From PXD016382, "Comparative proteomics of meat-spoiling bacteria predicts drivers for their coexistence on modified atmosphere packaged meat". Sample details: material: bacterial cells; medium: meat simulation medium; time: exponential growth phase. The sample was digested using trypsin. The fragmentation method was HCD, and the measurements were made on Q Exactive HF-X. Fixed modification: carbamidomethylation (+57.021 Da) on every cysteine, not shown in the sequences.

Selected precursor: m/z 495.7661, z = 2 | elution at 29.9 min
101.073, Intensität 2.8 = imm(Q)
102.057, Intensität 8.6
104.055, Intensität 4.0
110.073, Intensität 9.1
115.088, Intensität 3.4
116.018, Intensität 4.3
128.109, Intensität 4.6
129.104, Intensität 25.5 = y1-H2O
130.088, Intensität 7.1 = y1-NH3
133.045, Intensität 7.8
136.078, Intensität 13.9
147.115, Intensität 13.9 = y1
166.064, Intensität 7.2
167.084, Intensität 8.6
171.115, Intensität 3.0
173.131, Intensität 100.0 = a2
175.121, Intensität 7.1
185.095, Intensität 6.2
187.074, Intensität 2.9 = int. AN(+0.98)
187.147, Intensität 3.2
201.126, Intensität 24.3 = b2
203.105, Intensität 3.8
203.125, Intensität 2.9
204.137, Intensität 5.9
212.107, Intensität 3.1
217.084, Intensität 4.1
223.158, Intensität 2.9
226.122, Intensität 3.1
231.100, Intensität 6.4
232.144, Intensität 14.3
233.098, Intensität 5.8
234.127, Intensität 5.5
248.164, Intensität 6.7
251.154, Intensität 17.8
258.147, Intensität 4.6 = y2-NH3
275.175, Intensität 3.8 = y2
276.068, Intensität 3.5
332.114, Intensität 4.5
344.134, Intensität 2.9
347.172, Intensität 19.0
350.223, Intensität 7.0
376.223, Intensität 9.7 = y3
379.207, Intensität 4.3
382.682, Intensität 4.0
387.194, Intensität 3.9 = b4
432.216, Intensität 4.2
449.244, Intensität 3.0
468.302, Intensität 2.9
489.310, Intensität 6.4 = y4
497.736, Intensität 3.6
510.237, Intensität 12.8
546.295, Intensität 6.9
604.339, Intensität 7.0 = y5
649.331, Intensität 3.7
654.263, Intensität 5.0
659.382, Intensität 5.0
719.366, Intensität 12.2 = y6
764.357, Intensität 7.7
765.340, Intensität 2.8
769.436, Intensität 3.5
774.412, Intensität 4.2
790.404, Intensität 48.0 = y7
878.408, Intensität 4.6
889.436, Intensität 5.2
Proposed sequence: SIAN(+0.98)DITQK 99%
Modified residues: deamidation on N4; Formula: C41H71N11O17; Theoretical neutral mass: 989.5029 Da; Mass error: +14.8 ppm; Backbone bonds with an ion: 7 of 8; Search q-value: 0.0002; Residues whose order the peaks leave open: S1-I2